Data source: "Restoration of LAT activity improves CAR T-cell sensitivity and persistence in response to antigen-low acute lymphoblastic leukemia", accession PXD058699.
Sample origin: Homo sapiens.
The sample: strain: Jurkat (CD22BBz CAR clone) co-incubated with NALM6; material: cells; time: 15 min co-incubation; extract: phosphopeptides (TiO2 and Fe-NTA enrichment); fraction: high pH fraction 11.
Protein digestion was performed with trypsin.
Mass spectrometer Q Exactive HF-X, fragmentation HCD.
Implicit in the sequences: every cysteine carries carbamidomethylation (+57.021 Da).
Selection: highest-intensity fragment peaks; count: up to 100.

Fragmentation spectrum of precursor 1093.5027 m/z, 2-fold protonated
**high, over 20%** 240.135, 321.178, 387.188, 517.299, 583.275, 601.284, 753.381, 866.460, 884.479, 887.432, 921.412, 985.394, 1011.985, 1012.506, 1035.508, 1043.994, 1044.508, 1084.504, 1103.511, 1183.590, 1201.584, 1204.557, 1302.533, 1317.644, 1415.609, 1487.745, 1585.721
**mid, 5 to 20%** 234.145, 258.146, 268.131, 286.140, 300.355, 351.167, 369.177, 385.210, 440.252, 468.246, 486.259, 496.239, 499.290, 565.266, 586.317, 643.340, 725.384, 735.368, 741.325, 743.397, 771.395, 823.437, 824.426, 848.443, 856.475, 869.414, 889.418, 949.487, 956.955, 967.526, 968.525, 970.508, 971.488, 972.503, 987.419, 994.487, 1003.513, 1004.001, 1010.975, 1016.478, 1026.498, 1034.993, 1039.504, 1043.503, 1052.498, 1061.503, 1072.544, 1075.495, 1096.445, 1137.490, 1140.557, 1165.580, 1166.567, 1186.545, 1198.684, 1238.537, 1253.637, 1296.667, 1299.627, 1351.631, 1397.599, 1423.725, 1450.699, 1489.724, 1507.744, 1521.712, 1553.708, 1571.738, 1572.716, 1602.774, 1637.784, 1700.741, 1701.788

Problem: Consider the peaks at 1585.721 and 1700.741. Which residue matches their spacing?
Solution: The gap is 115.020, which matches aspartate (D), residue mass 115.027.

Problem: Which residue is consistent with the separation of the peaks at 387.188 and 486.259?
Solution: The residue matching the gap of 99.071 is valine (V), residue mass 99.068.

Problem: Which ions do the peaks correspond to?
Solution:
1044.508,precursor-98(2+)
517.299,y5
985.394,y9
887.432,y9-98
321.178,y3
601.284,b5
1201.584,b11
1084.504,precursor-18(2+)
1302.533,y12
1204.557,y12-98
884.479,b8
240.135,b2-18
1317.644,y13-98
1103.511,y11-98
1487.745,y15-98
1183.590,b11-18
583.275,b5-18
387.188,b3
753.381,b7-18
921.412,y9-64
866.460,b8-18
1585.721,y15
1415.609,y13
1571.738,b15-98
771.395,b7
468.246,b4-18
1602.774,y16-98
486.259,b4
234.145,y2
1061.503,precursor-64(2+)
643.340,y7-98
369.177,b3-18
258.146,b2
1238.537,y12-64
1016.478,y10-98
1700.741,y16
1072.544,b10
1096.445,y10-18
1137.490,y11-64
741.325,y7
856.475,a8
499.290,y5-18
743.397,a7
1397.599,y13-18
385.210,internal VDGL
286.140,internal DGL
967.526,b9-18
586.317,y6-98

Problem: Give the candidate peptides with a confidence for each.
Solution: EKEVDGLLTSEPM(ox)GS(ph)PVSSK
Match confidence: 0.99
Other possibilities: none close

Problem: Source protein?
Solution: Ataxin-2-like protein (ATXN2L, Q8WWM7), residues 580 to 599.

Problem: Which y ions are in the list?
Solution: y2, y3, y5, y7, y9, y12, y13, y15 and y16.

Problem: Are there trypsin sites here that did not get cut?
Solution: 1 missed: after K2.